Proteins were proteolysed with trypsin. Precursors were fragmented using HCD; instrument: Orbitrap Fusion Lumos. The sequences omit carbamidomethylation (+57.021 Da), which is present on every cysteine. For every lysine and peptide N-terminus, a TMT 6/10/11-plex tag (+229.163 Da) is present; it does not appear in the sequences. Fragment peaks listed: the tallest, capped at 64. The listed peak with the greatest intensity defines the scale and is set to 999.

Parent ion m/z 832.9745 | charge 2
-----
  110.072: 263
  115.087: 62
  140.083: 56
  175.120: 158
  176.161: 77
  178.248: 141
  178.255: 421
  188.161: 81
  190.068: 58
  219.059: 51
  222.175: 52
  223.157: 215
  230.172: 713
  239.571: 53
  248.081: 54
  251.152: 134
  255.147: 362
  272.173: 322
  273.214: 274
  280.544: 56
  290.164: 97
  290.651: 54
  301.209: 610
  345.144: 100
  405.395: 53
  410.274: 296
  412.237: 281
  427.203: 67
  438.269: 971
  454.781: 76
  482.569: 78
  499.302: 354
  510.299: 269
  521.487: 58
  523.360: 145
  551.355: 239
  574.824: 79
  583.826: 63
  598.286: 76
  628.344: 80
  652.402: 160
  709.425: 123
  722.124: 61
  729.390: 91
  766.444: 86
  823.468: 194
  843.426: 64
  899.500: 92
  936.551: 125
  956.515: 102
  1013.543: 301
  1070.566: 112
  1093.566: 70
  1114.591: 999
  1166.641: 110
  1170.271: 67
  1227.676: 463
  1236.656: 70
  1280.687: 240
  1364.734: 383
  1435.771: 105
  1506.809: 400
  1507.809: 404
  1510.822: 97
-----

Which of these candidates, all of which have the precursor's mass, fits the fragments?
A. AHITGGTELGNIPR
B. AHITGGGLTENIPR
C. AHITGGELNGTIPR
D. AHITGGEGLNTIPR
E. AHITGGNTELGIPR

B - AHITGGGLTENIPR. For the b and y ions, the match counts are 18 for A, 23 for B, 15 for C, 15 for D and 15 for E.

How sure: confident, 99%
Fragment annotation: 110.07 -> H immonium, 175.12 -> y1, 223.16 -> internal HI-CO, 230.17 -> cleaved tag, 251.15 -> internal HI, 255.15 -> y2-NH3, 272.17 -> y2, 273.21 -> a1, 301.21 -> b1, 345.14 -> internal TEN, 410.27 -> a2, 412.24 -> b7++, 438.27 -> b2, 499.30 -> y4, 510.30 -> b9-H2O++, 523.36 -> a3, 551.36 -> b3, 574.82 -> b10-H2O++, 583.83 -> b10++, 628.34 -> y5, 652.40 -> b4, 709.43 -> b5, 729.39 -> y6, 766.44 -> b6, 823.47 -> b7, 899.50 -> y8, 936.55 -> b8, 956.52 -> y9, 1013.54 -> y10, 1114.59 -> y11, 1166.64 -> b10, 1227.68 -> y12, 1280.69 -> b11, 1364.73 -> y13